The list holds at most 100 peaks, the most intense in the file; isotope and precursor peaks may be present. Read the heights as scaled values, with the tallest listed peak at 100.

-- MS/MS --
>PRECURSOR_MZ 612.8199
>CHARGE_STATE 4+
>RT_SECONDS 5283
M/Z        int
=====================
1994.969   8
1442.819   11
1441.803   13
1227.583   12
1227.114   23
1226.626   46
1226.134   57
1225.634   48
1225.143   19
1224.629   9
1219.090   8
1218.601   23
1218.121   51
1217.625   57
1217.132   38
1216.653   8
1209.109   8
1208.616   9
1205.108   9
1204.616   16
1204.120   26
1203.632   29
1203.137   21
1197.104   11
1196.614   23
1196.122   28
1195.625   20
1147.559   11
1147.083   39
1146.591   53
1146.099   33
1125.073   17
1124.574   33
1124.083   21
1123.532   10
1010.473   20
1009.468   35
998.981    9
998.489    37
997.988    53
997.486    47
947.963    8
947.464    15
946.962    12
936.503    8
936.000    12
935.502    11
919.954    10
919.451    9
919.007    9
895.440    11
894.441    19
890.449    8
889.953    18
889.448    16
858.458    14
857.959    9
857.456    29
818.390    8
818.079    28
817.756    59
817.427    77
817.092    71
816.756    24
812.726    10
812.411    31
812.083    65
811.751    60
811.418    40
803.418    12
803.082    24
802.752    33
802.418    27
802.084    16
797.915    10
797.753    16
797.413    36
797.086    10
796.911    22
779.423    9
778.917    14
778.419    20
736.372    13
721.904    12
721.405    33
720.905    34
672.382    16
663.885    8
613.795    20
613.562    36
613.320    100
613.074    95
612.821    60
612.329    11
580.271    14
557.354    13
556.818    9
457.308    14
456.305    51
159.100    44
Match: SVDFNRGTDNITVRQGDTAILR [near certain]
Modified residues: none
Elemental formula: C102H170N34O36
Theoretical neutral mass: 2447.2517 Da
Mass error: -0.5 ppm
Share of listed intensity explained: 46%
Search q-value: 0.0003
From protein: Limbic system-associated membrane protein (Lsamp, Q8BLK3)
Protein's organism: Mus musculus
Neutral mass: 2447.250 Da
Order taken from the database: S1-N5, G7-T8, I11-T12, V13-R14, Q15-G16, A19-L21
Peak assignments:
159.100  z1
456.305  z4
457.308  z4 isotope
556.818  z10++
557.354  z5
580.271  c5
612.821  precursor++++
613.074  precursor++++ isotope
613.320  precursor++++ 2nd isotope
663.885  z12++
672.382  z6
720.905  z13++
721.405  z13++ isotope
721.904  z13++ 2nd isotope
736.372  c6
778.419  z14++
778.917  z14++ isotope
779.423  z14++ 2nd isotope
796.911  c14++
797.413  c14++ isotope
797.915  c14++ 2nd isotope
816.756  precursor+++
857.456  z8
858.458  z8 isotope
889.448  c16++
889.953  c16++ isotope
890.449  c16++ 2nd isotope
894.441  c8
895.440  c8 isotope
935.502  z17++
936.000  z17++ isotope
936.503  z17++ 2nd isotope
946.962  c17++
947.464  c17++ isotope
947.963  c17++ 2nd isotope
997.486  c18++
997.988  c18++ isotope
998.489  c18++ 2nd isotope
1009.468  c9
1010.473  c9 isotope
1146.099  c21++
1146.591  c21++ isotope
1147.083  c21++ 2nd isotope
1224.629  precursor++
1441.803  z13+H

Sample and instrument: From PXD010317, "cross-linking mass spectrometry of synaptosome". Taxonomy: Mus musculus. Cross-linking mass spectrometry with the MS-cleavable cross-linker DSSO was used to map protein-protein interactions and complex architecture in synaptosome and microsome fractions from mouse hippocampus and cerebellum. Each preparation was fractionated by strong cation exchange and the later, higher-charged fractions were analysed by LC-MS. Experimental condition: run type: fraction series; strain: C57BL/6; material: hippocampus; extract: synaptosome fraction; treatment: DSSO cross-linking; fraction: SCX fraction 17. Digestion was done with trypsin. MS/MS on LTQ Orbitrap Elite, fragmentation by ETD.